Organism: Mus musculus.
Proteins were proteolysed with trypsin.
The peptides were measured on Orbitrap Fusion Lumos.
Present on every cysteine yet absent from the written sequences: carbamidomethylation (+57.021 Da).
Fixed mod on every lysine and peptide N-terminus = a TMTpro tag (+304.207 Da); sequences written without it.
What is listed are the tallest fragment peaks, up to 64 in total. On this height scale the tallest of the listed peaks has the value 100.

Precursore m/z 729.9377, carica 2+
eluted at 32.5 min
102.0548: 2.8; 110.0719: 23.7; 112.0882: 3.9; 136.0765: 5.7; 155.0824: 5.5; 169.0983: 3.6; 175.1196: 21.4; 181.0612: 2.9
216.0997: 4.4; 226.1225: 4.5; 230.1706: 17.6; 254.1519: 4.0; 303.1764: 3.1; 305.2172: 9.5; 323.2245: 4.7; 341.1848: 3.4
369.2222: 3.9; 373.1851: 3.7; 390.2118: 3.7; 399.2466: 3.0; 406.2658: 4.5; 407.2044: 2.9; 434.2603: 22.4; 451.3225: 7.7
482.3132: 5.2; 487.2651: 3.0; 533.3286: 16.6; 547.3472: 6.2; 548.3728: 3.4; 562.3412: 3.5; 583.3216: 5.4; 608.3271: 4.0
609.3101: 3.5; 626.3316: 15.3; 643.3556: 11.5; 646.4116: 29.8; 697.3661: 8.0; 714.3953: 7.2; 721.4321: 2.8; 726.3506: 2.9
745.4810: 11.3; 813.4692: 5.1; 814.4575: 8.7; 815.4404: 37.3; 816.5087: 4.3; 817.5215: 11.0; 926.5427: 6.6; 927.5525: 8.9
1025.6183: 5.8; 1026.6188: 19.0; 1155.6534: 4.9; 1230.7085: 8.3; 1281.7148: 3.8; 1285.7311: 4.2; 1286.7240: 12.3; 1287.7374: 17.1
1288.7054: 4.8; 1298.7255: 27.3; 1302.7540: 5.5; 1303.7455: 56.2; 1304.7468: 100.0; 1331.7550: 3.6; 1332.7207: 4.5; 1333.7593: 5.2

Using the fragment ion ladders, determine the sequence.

The precursor sits at m/z 729.9377 with charge 2+, so the neutral mass is 1457.861 Da.

y ladder, starting at 19.018 for water plus a proton, read from the C-terminus:
y1 175.1196: +156.1018 = R
y2 303.1764: +128.0568 = Q
y3 390.2118: +87.0354 = S
y? 643.3556: +253.1438 = tentatively P + R, order unknown
y? 714.3953: +71.0397 = A
y? 813.4692: +99.0739 = V
y? 926.5427: +113.0735 = L/I
y? 1025.6183: +99.0756 = V
From the final y ion to the full peptide (MH+): 433.25 = E with the terminal +304.21

The b series goes from the N-terminus, and its starting value is a proton (1.007):
b1 434.2603: +433.2530 = E with the terminal +304.21
b2 533.3286: +99.0683 = V
b3 646.4116: +113.0830 = L/I
b4 745.4810: +99.0694 = V
b5 816.5087: +71.0277 = A

Combined: EVLVA{253.1438}SQR. These steps give only the mass of each gap. Mass does not tell L from I, so L stands for either.

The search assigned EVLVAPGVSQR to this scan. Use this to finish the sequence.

253.1438 Da is PGV, whose residues add up to 253.143.
Its calculated mass is 1457.853 Da, and the precursor gives 1457.861.

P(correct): 0.99
Fragment ions: imm E at 102.0548, imm R-NH3 at 112.0882, y_1 at 175.1196, int(PGV) at 254.1519, y_2 at 303.1764, whole tag at 305.2172, int(PGVS) at 341.1848, y_3-NH3 at 373.1851, y_3 at 390.2118, a_1 at 406.2658, b_1 at 434.2603, b_2 at 533.3286, y_6-NH3 at 626.3316, y_6 at 643.3556, b_3 at 646.4116, y_7-NH3 at 697.3661, y_7 at 714.3953, prec-NH3++ at 721.4321, b_4 at 745.4810, y_8 at 813.4692, b_5 at 816.5087, y_9 at 926.5427, y_10 at 1025.6183